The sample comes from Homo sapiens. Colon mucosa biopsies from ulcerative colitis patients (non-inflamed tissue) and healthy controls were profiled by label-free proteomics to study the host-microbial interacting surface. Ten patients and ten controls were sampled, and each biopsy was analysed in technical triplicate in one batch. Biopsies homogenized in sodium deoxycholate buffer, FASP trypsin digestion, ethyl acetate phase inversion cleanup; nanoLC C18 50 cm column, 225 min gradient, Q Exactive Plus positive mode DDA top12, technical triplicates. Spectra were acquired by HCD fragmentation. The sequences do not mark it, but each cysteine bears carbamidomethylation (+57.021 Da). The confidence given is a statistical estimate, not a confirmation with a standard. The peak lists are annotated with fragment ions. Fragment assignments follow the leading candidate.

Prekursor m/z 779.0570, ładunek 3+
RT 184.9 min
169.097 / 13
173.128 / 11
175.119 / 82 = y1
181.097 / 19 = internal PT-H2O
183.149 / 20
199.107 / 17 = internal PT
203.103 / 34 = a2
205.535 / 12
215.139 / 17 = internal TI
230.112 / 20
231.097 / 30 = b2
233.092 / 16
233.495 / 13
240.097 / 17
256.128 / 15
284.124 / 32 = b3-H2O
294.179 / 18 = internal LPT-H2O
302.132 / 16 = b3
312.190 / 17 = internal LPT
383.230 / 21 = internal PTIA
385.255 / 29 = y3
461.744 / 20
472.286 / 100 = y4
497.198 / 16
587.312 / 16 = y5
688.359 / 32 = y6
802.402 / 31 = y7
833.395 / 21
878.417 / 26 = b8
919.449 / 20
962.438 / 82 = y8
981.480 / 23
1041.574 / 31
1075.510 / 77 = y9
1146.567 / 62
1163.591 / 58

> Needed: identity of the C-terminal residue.
It is arginine (R).

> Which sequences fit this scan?
1. TEASYVNLPTIALCNTDSPLR (prob. 99%)

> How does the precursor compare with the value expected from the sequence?
Error -1.5 ppm vs. calculated m/z 779.0581.

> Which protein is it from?
Small ribosomal subunit protein uS2B (RPSA2, A0A8I5KQE6), residues 135 to 155; the same sequence is also encoded elsewhere (other genes: 1).